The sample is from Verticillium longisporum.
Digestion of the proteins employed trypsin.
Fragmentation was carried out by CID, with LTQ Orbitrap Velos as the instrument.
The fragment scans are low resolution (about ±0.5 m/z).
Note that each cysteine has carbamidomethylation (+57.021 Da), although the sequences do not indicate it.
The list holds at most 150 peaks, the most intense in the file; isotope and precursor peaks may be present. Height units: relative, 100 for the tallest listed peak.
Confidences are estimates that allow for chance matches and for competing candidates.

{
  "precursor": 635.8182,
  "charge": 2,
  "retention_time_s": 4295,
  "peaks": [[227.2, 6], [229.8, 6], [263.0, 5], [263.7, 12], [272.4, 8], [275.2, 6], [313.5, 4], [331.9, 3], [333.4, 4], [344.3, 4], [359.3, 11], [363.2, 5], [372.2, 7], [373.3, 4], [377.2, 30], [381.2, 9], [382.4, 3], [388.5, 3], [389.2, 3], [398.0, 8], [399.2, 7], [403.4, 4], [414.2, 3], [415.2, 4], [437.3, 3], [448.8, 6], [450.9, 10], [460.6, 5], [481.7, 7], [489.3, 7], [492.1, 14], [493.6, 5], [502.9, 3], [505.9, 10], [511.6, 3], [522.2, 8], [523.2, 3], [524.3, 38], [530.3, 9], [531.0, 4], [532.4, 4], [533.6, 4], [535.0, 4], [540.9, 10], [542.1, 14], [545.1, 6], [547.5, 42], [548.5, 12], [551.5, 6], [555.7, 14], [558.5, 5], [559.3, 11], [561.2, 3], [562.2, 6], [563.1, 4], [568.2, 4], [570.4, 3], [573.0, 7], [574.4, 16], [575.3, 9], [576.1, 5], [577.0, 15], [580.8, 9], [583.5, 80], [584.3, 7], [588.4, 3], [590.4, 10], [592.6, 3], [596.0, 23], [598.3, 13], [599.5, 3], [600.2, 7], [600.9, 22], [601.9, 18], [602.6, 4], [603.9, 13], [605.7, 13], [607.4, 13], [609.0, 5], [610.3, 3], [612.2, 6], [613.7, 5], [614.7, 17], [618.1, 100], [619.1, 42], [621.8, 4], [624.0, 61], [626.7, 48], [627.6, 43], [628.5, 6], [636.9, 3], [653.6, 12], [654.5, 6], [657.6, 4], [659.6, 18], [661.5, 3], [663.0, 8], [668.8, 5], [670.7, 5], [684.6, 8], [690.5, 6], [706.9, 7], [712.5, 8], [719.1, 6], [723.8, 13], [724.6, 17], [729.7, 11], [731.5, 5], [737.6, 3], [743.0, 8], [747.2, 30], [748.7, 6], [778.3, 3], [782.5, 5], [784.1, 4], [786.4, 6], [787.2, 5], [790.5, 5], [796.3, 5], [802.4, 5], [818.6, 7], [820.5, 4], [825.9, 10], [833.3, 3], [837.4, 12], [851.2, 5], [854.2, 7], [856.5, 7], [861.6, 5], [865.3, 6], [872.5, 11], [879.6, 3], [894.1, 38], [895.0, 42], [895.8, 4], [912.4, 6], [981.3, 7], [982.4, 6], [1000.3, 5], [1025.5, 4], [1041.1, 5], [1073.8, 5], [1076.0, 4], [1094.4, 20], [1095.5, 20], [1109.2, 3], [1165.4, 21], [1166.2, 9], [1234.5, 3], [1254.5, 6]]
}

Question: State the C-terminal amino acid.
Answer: It is serine (S).

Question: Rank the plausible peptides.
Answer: DNGLFSLFSLAS - very likely, 95%

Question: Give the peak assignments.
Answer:
372.2 → a4
377.2 → y4
524.3 → y5
530.3 → b5-17
626.7 → prec-18^2
747.2 → b7
1094.4 → b10
1165.4 → b11
1166.2 → b11 isotope

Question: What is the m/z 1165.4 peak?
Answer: m/z 1165.4 represents b11, namely the first 11 residues (DNGLFSLFSLA), charge 1+.

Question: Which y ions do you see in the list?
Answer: y4 and y5.

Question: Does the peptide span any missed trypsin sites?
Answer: The peptide contains none.

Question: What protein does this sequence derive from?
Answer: glucan endo-1,3-beta-D-glucosidase (HYQ45_009211, A0A8I3AQ28), residues 457 to 468; the same sequence is also encoded elsewhere (other genes: 3).